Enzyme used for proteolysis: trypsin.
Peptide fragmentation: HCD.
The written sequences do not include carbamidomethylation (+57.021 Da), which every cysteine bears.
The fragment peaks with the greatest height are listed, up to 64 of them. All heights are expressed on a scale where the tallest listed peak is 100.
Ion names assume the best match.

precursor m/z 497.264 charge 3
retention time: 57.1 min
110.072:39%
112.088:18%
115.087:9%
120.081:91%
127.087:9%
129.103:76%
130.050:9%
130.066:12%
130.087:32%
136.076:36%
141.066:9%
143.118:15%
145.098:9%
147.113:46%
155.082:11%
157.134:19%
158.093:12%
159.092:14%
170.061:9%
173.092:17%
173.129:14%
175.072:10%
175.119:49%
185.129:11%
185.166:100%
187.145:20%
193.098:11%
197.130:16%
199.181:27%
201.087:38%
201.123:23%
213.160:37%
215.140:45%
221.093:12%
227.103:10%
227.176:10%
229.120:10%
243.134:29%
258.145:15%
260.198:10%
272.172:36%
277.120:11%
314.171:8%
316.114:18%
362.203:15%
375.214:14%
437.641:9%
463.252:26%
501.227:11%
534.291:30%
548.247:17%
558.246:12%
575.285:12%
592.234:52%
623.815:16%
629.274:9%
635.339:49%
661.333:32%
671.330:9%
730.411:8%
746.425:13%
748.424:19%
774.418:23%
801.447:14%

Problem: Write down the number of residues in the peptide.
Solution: A total of 14 residues.

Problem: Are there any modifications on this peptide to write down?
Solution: No, none.

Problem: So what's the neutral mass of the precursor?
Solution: Evaluating 3 × (m/z − 1.00728) gives 1488.770 Da.

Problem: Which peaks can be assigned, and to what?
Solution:
147.11	y1 +K
362.20	y3 +SQ
463.25	y4 +T
534.29	y5 +A
635.34	y6 +T
748.42	y7 +L
243.13	b2 +LE
314.17	b3 +A
558.25	b5 +ED
671.33	b6 +I
129.10	y1-H2O
130.09	y1-NH3
258.15	y2-NH3
173.09	y3-NH3++
730.41	y7-H2O
801.45	y8-H2O
215.14	a2
316.11	AED internal

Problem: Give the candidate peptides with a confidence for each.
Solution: {"LEAEDIALTATSQK": 0.99}

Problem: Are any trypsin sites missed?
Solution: None present.